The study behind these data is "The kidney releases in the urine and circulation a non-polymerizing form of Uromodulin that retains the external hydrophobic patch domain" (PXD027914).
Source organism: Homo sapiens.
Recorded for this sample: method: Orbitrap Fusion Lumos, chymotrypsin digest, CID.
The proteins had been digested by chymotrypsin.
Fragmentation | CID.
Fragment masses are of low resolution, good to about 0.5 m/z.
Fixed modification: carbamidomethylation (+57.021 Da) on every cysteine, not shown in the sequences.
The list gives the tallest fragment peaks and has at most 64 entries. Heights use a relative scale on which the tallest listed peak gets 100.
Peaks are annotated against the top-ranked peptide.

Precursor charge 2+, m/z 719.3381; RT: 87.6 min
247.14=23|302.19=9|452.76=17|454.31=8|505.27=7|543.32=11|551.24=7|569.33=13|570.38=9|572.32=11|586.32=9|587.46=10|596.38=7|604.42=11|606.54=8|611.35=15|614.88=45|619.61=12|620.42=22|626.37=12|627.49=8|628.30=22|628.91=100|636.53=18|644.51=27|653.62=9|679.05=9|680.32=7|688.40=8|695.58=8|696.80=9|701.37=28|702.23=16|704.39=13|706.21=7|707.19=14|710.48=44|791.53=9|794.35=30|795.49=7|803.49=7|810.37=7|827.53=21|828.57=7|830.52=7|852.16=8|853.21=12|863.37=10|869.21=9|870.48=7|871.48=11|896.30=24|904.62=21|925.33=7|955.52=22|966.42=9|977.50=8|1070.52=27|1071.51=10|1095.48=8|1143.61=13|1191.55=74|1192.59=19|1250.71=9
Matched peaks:
611.35 → y4
966.42 → y7
1095.48 → y8
586.32 → b5
827.53 → b7
955.52 → b8
1070.52 → b9
628.91 → b10^2+
706.21 → y5-H2O
1191.55 → y9-NH3
454.31 → b4-H2O
569.33 → b5-NH3
810.37 → b7-NH3
710.48 → parent-H2O^2+
828.57 → b7 13C
1071.51 → b9 13C
1192.59 → y9-NH3 13C
Proposed peptides:
1. NDLENKIQDWY (99%)
Modifications: none | Theoretical neutral mass: 1436.6572 Da | Precursor mass error: +3.1 ppm | Explained intensity: 39% | Bond coverage: 7 of 10 | From protein: Keratin, type I cytoskeletal 9 (KRT9, P35527) | Protein's organism: Homo sapiens | Cleavage: one end was not made by the enzyme